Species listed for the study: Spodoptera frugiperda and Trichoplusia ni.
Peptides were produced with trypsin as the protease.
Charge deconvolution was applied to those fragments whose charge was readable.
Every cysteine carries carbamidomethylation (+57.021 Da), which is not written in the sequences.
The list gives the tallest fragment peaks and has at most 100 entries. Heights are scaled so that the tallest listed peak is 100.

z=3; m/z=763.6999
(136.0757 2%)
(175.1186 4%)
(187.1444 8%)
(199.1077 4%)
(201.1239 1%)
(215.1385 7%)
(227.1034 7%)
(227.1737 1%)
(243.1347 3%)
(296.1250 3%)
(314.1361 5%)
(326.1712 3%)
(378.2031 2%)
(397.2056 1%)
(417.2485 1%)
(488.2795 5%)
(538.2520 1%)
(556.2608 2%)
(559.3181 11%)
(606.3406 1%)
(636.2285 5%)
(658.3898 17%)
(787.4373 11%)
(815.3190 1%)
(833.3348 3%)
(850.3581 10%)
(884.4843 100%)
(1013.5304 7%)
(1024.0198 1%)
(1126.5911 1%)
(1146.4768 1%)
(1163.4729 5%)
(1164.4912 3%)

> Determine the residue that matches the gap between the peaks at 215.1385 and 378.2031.
Taking the difference yields 163.0646, in agreement with tyrosine (Y), residue mass 163.0633.

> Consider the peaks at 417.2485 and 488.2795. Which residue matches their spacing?
The gap comes to 71.0310. The residue that fits is alanine (A), residue mass 71.0371.

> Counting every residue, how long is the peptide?
Residue count: 20.

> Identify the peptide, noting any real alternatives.
1) TLYENNDPTDLEPEVAALER	0.99

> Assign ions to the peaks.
{"Imm-Y": 136.0757, "y1": 175.1186, "a2": 187.1444, "PT internal": 199.1077, "b2": 215.1385, "EP internal": 227.1034, "LE internal": 243.1347, "DPT-H2O internal": 296.1250, "DPT internal": 314.1361, "PEV internal": 326.1712, "b3": 378.2031, "PEVA internal": 397.2056, "y3": 417.2485, "y4": 488.2795, "PTDLE internal": 556.2608, "y5": 559.3181, "y6": 658.3898, "y7": 787.4373, "b7-NH3": 833.3348, "b7": 850.3581, "y8": 884.4843, "y9": 1013.5304, "y10": 1126.5911, "b10-NH3": 1146.4768, "b10": 1163.4729}

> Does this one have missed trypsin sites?
There are none.

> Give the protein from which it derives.
TBC1 domain family member 20 (LOC113493075, A0A7E5VEF7, Trichoplusia ni), residues 331 to 350.